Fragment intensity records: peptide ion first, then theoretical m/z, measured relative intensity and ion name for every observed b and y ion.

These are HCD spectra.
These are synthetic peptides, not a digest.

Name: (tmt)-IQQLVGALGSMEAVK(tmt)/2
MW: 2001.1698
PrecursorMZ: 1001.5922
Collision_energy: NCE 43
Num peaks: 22
343.254 729 b1
376.276 859 y1
471.313 729 b2
475.344 270 y2
546.381 300 y3
599.371 999 b3
675.424 110 y4
712.456 569 b4
806.464 60 y5
811.524 210 b5
868.545 230 b6
893.496 40 y6
939.582 180 b7
950.518 100 y7
1052.667 40 b8
1063.602 50 y8
1109.688 30 b9
1134.639 30 y9
1191.661 70 y10
1196.720 10 b10
1290.729 20 y11
1403.813 10 y12

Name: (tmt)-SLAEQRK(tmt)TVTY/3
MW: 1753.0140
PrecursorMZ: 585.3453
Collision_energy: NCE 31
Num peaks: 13
182.081 60 y1
283.129 70 y2
317.202 40 b1
430.286 40 b2
457.766 20 b6^2+
501.323 160 b3
562.835 999 y7^2+
630.366 569 b4
662.875 40 y9^2+
686.919 20 b8^2+
719.417 80 y10^2+
758.425 50 b5
840.503 50 y5

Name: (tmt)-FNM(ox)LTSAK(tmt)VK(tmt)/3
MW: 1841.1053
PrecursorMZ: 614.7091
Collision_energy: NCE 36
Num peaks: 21
376.276 932 y1
377.239 433 b1
416.805 150 y3^2+
452.323 300 y4^2+
475.344 383 y2
491.282 350 b2
495.839 999 y5^2+
546.363 300 y6^2+
602.905 316 y7^2+
638.317 83 b3
676.423 50 y8^2+
684.391 100 b8^2+
733.444 183 y9^2+
733.926 200 b9^2+
751.401 67 b4
832.602 150 y3
903.639 100 y4
990.671 216 y5
1091.719 216 y6
1204.803 83 y7
1465.881 233 y9

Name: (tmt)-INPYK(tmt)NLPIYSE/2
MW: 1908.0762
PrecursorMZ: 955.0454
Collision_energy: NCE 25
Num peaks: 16
148.060 30 y1
343.254 350 b1
398.156 80 y3
457.297 270 b2
594.861 90 b6^2+
608.293 500 y5
651.403 999 b7^2+
699.929 110 b8^2+
717.413 50 b4
756.471 949 b9^2+
838.003 719 b10^2+
881.519 470 b11^2+
1188.714 80 b6
1301.798 210 b7
1452.794 60 y10
1566.837 40 y11

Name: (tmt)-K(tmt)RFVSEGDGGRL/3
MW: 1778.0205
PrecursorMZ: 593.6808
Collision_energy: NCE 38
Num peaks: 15
132.102 62 y1
372.268 112 b2^2+
402.246 712 y4
445.802 25 b3^2+
495.337 25 b4^2+
538.853 25 b5^2+
596.807 25 y11^2+
603.374 162 b6^2+
631.885 50 b7^2+
689.398 999 b8^2+
717.909 62 b9^2+
746.420 212 b10^2+
790.369 37 y8
889.437 37 y9
1036.506 50 y10

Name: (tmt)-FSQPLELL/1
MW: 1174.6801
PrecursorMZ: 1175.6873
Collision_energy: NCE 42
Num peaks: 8
132.102 40 y1
245.186 40 y2
377.239 999 b1
464.271 859 b2
592.329 559 b3
689.382 70 b4
802.466 50 b5
931.509 20 b6

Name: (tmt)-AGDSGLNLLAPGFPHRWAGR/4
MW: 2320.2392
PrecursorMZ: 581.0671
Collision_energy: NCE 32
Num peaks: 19
120.081 40 immonium F
175.119 20 y1
394.209 130 y10^3+
417.888 10 y11^3+
440.238 50 y7^2+
473.256 40 b3
489.257 10 y4
513.773 20 y8^2+
542.283 70 y9^2+
560.288 30 b4
590.810 999 y10^2+
617.309 390 b5
626.328 789 y11^2+
682.870 619 y12^2+
730.393 170 b6
739.412 110 y13^2+
796.434 90 y14^2+
844.436 310 b7
957.520 80 b8

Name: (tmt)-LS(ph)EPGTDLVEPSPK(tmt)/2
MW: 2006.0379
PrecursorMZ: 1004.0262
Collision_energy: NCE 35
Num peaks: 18
343.254 310 b1
376.276 240 y1
473.328 999 y2
510.253 50 b2
560.361 100 y3
639.295 70 b3
657.413 949 y4
786.456 190 y5
793.369 10 b5
885.524 80 y6
998.608 120 y7
1009.444 60 b7
1113.635 30 y8
1214.683 20 y9
1221.597 20 b9
1271.704 30 y10
1368.757 120 y11
1497.800 20 y12

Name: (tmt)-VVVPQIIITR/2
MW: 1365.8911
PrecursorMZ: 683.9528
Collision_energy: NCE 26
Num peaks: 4
329.239 999 b1
527.375 999 b3
840.530 999 y7
1038.667 999 y9